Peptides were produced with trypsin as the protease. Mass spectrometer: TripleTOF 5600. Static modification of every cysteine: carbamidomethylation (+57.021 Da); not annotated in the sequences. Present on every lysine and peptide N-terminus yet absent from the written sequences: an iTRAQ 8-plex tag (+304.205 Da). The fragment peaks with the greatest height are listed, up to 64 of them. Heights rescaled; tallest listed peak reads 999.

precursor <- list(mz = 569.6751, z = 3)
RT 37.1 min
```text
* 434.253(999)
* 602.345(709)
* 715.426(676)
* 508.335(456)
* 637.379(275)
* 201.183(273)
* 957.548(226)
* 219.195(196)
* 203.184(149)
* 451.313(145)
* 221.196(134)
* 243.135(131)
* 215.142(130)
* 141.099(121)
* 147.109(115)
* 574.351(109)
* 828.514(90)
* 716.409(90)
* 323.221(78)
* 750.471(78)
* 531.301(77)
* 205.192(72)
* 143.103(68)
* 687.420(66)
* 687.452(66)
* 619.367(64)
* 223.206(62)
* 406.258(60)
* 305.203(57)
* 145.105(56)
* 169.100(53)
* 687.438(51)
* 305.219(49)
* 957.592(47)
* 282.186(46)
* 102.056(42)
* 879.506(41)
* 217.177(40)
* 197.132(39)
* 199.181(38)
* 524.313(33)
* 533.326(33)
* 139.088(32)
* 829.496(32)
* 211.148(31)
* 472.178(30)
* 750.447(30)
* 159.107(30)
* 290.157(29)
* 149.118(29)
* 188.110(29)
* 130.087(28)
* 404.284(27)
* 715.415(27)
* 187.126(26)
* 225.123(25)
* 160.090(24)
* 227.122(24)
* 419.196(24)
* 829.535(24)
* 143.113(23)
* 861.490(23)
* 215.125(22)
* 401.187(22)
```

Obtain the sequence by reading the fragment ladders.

At charge 3+, a precursor m/z of 569.6751 gives a neutral mass of 1706.003 Da.

y ladder (C-terminus first), start = water + proton (19.018):
y1 451.313: +432.295 = K(+304.21)
y2 508.335: +57.022 = G
y3 637.379: +129.044 = E
y4 750.471: +113.092 = L/I
y5 879.506: +129.035 = E
From: last y ion; to: whole peptide (MH+); difference: 827.50 = a gap (residues unknown)

The b ions, taken from the N-terminus, build up from a proton (1.007):
b1 434.253: +433.246 = E with the terminal +304.21
b2 531.301: +97.048 = P
b3 602.345: +71.044 = A
b4 715.426: +113.081 = L/I
b5 828.514: +113.088 = L/I
b6 957.548: +129.034 = E

Match = EPALLELEGK, mass (calc.) = 1706.008 Da. Note that the steps do not separate L from I.

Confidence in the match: confident, 99%
What each peak is: 434.253 (b1); 602.345 (b3); 715.426 (b4); 508.335 (y2); 637.379 (y3); 957.548 (b6); 451.313 (y1); 243.135 (internal-LE); 574.351 (a3); 828.514 (b5); 750.471 (y4); 531.301 (b2); 619.367 (y3-H2O); 406.258 (a1); 102.056 (Imm-E); 879.506 (y5); 225.123 (internal-LE-H2O); 861.490 (y5-H2O)